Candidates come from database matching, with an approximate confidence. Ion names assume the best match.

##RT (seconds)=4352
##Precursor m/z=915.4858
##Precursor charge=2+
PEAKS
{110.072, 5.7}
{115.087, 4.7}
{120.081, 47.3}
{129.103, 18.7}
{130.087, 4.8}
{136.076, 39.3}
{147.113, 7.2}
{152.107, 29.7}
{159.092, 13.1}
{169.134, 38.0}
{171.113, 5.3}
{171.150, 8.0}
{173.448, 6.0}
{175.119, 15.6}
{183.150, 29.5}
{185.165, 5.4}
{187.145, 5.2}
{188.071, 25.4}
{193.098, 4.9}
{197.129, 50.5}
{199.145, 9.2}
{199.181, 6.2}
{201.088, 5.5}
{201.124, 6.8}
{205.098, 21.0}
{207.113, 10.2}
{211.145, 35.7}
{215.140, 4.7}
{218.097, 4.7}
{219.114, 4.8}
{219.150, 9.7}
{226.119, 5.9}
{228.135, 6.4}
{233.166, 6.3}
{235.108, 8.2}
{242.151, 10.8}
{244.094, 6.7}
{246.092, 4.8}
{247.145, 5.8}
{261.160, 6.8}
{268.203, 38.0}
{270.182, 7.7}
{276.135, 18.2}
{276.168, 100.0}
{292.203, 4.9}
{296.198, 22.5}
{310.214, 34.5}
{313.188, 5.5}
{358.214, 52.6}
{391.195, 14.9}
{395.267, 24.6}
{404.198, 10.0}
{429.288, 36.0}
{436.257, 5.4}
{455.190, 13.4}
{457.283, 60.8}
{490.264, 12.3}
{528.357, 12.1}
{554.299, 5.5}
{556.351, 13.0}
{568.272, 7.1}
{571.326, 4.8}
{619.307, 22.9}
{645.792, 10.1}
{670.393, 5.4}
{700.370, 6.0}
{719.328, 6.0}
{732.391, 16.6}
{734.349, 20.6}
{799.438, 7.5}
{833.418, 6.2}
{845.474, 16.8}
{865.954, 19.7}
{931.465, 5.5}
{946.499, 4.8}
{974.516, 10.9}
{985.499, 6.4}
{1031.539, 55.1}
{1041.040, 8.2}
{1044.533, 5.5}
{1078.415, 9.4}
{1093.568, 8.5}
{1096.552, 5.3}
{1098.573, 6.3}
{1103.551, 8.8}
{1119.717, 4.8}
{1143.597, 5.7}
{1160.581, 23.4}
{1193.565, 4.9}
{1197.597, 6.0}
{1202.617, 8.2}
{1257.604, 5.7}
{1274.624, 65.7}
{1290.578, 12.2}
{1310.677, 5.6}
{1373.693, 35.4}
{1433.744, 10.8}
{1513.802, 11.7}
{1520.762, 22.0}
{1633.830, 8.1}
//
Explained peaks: 120.081 F immonium; 169.134 a2; 175.119 y1; 183.150 PL-28 internal; 197.129 b2; 211.145 PL internal; 219.150 FV-28 internal; 233.166 LF-28 internal; 244.094 NE internal; 247.145 FV internal; 261.160 LF internal; 276.168 y2; 292.203 b3-18; 310.214 b3; 358.214 PLF internal; 391.195 y3; 429.288 a4; 457.283 b4; 490.264 y4; 528.357 a5; 556.351 b5; 571.326 PLFVN internal; 619.307 y5; 670.393 b6; 700.370 PLFVNE internal; 732.391 y6; 799.438 b7; 845.474 y7; 865.954 y15^2+; 974.516 y8; 985.499 b9; 1031.539 y9; 1160.581 y10; 1257.604 y11-17; 1274.624 y11; 1373.693 y12; 1520.762 y13
Best hit: VPLFVNEGELIEVDTR
Reliability: 0.99
Modified residues: none
Molecular formula: C82H132N20O27
Mass error: -0.0 ppm
Explained intensity: 59%
Backbone bonds with an ion: 15 of 15
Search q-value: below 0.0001
Observed mass: 1828.957 Da
Order not shown by the fragments: none

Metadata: Recorded for this sample: organism: mouse cecal microbiota; treatment: 100% U-13C glucose labelling; medium: deoxygenated M9 medium with 0.3 g/L sodium thioglycolate; setting: anaerobic incubation. Cleavage enzyme: trypsin. For these measurements the instrument was Orbitrap Fusion Lumos and fragmentation was done by HCD.